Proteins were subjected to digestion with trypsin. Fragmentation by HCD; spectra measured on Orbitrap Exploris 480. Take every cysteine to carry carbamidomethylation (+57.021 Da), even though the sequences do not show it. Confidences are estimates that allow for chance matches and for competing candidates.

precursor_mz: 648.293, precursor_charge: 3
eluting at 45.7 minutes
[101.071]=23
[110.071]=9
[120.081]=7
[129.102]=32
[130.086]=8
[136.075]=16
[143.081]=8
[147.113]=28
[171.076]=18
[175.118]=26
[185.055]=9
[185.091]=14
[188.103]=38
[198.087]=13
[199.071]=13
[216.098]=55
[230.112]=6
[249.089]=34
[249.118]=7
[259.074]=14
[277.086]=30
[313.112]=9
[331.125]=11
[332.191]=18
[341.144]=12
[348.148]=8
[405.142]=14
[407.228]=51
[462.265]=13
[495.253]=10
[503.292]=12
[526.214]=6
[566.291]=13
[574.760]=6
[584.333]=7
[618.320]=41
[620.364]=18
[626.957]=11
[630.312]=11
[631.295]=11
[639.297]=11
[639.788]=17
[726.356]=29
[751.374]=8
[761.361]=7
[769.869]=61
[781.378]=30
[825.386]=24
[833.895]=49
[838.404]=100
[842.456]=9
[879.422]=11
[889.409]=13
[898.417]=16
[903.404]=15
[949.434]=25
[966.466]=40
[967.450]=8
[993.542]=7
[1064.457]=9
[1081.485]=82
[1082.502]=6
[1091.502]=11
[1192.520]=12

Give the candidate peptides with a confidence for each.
{"M[+15.9949]EQSGFRPDQGQAYGGAK": "high"}

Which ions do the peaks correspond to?
769.869 (y15++); 833.895 (y16++); 249.089 (a2); 129.102 (y1-H2O); 277.086 (b2); 726.356 (y14++); 147.113 (y1); 949.434 (b8); 825.386 (y16-NH3++); 101.071 (Imm-Q); 332.191 (y4); 136.075 (Imm-Y); 898.417 (y17++); 405.142 (b3); 259.074 (b2-H2O); 566.291 (y6); 889.409 (y17-H2O++); 1192.520 (b10); 341.144 (b3-CH4SO); 626.957 (p-CH4SO+++); 879.422 (y9); 1091.502 (y11); 495.253 (y5); 1064.457 (b9); 751.374 (y8); 130.086 (y1-NH3); 120.081 (Imm-F); 761.361 (y15-NH3++)

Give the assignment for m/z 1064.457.
That peak, m/z 1064.457, is b9: the first 9 residues (MEQSGFRPD), charge 1+.